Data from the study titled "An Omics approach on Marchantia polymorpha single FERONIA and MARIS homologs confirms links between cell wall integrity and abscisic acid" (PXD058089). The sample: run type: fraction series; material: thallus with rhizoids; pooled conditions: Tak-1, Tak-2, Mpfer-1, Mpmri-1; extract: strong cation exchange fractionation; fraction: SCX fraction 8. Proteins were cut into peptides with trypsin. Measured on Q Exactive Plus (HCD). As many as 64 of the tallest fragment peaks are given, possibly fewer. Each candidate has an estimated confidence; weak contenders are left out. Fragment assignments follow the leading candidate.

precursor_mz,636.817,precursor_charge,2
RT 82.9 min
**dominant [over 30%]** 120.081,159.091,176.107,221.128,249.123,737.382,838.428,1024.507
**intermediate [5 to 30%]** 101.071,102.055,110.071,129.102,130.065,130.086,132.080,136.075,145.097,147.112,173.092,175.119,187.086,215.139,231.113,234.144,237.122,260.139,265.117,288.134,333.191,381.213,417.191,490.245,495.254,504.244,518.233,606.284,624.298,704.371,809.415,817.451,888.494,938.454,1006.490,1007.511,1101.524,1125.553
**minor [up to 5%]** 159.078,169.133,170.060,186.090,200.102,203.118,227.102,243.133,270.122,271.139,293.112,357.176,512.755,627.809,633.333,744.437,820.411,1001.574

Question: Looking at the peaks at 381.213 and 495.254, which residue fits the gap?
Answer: The gap comes to 114.041. The residue that fits is asparagine (N), residue mass 114.043.

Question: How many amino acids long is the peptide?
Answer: It contains 10 residues.

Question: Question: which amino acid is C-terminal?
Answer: K (lysine).

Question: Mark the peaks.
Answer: 147.112 = y1 +K, 234.144 = y2 +S, 381.213 = y3 +F, 495.254 = y4 +N, 624.298 = y5 +E, 737.382 = y6 +I, 838.428 = y7 +T, 1024.507 = y8 +W, 512.755 = y8++, 1125.553 = y9 +T, 249.123 = b2 +FT, 129.102 = y1-H2O, 130.086 = y1-NH3, 606.284 = y5-H2O, 820.411 = y7-H2O, 1006.490 = y8-H2O, 504.244 = y8-NH3++, 231.113 = b2-H2O, 417.191 = b3-H2O, 518.233 = b4-H2O, 221.128 = a2, 627.809 = p-H2O++, 215.139 = internal TI, 243.133 = internal IE, 260.139 = internal TW-CO, 270.122 = internal TW-H2O, 288.134 = internal TW, 357.176 = internal IEN, 102.055 = Imm-E, 120.081 = Imm-F, 159.091 = Imm-W

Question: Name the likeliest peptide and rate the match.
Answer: FTWTIENFSK
Confidence in the match: secure
Alternative assignments: -